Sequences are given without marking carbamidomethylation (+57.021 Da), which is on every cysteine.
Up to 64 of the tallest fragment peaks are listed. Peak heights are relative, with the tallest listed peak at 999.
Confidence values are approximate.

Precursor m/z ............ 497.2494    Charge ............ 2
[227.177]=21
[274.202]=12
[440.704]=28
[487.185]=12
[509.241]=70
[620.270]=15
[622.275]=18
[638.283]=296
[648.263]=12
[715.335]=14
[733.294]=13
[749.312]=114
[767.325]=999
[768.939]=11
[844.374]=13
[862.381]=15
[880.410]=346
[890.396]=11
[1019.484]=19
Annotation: 227.18: b2; 440.70: y7++; 509.24: y4; 620.27: y5-H2O; 638.28: y5; 749.31: y6-H2O; 767.33: y6; 880.41: y7
Peptide call: LLEENYGR (confidence 0.99)
Mods: none
Elemental formula: C43H68N12O15
Precursor mass error: -8.5 ppm
Backbone bonds with an ion: 4 of 7
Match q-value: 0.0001
Residues the ladder does not order: N5-R8

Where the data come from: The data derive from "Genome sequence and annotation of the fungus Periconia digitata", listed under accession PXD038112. The sample material stems from Periconia digitata. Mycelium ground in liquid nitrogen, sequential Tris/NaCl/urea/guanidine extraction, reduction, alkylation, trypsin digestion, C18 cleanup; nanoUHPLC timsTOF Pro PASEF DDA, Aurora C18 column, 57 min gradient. Conditions of this sample: strain: Y3 (CNCM I-4278); material: mycelium. For digestion, trypsin was used. Instrument used: timsTOF Pro.